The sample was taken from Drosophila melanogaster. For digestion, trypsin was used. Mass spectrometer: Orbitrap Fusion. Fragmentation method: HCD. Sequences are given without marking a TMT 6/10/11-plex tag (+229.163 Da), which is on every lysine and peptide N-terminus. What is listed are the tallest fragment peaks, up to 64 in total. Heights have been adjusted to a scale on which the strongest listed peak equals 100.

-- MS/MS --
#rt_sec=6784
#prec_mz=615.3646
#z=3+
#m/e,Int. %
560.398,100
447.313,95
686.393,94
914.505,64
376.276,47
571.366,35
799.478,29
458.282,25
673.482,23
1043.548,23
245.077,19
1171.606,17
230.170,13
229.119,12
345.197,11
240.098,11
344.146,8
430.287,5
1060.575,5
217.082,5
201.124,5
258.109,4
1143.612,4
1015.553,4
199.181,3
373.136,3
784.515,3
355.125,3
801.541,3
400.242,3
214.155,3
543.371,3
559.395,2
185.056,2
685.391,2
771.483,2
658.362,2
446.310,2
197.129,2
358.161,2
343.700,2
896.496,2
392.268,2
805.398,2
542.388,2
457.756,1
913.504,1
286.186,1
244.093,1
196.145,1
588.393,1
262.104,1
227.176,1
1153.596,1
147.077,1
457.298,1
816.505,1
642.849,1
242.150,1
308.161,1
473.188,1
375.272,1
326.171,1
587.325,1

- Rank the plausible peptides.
  DIIDLDEQILAK, 99%

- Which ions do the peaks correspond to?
  199.181: int. II-28, 201.124: int. ID-28, 214.155: int. QI-28, 217.082: int. DE-28, 227.176: int. II, 229.119: int. ID, 230.170: intact tag, 240.098: int. EQ-18, 242.150: int. QI, 245.077: int. DE, 258.109: int. EQ, 344.146: int. DLD, 345.197: b1, 355.125: int. DEQ-18, 358.161: int. LDE, 373.136: int. DEQ, 376.276: y1, 430.287: a2, 447.313: y2, 458.282: b2, 473.188: int. DLDE, 542.388: y3-18, 543.371: a3, 560.398: y3, 571.366: b3, 673.482: y4, 685.391: y10-17(2+), 686.393: b4, 771.483: a5, 784.515: y5-17, 799.478: b5, 801.541: y5, 896.496: b6-18, 914.505: b6, 1015.553: a7, 1043.548: b7, 1143.612: a8, 1153.596: b8-18, 1171.606: b8

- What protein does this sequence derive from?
  TEP1-F (Tep4, M9PDR0), residues 1083 to 1094; the same sequence is also encoded elsewhere (other genes: 1).

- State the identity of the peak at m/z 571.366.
  The signal at m/z 571.366 corresponds to b3, namely the first 3 residues (DII), charge 1+.

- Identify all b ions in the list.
  b1, b2, b3, b4, b5, b6, b7 and b8.